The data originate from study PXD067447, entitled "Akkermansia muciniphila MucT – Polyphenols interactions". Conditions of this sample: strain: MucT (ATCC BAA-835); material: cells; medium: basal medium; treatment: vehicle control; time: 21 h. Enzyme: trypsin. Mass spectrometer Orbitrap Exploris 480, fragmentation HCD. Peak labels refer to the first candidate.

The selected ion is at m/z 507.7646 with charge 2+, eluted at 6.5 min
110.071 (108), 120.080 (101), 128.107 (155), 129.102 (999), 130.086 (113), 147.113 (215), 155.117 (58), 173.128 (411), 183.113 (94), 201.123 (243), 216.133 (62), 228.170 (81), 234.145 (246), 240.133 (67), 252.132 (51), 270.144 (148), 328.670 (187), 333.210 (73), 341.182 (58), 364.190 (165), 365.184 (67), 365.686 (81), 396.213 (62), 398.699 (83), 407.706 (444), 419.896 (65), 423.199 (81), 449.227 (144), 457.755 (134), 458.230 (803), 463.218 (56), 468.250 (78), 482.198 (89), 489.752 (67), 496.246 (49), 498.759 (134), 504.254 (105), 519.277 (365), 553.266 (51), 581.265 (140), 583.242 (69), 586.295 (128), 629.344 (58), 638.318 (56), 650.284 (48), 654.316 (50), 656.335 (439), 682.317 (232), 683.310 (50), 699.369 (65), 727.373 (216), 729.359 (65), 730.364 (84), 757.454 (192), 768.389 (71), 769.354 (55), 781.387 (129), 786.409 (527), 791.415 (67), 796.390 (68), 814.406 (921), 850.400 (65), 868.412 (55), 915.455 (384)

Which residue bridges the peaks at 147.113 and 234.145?
Observed 87.032, residue mass 87.032, matched to serine (S).

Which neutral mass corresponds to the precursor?
Applying (m/z − 1.00728) × 2 yields 1013.515 Da.

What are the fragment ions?
110.071: H immonium | 129.102: y1-18 | 130.086: y1-17 | 147.113: y1 | 173.128: a2 | 183.113: b2-18 | 201.123: b2 | 216.133: y2-18 | 234.145: y2 | 270.144: b3-18 | 328.670: y6(2+) | 333.210: y3 | 341.182: b4-18 | 364.190: y7(2+) | 398.699: y8-18(2+) | 407.706: y8(2+) | 423.199: internal HGEV | 449.227: y9-18(2+) | 458.230: y9(2+) | 496.246: b5 | 498.759: precursor-18(2+) | 519.277: y5 | 654.316: a7 | 656.335: y6 | 682.317: b7 | 727.373: y7 | 781.387: b8 | 796.390: y8-18 | 814.406: y8 | 850.400: b9-18 | 868.412: b9 | 915.455: y9

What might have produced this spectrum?
VTSAHGEVSK
Match confidence: secure
Other possibilities: none

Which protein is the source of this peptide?
Uncharacterized protein (Amuc_0349, B2UMY2), residues 179 to 188.

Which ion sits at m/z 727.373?
What appears at m/z 727.373 is y7, namely the last 7 residues (AHGEVSK), charge 1+.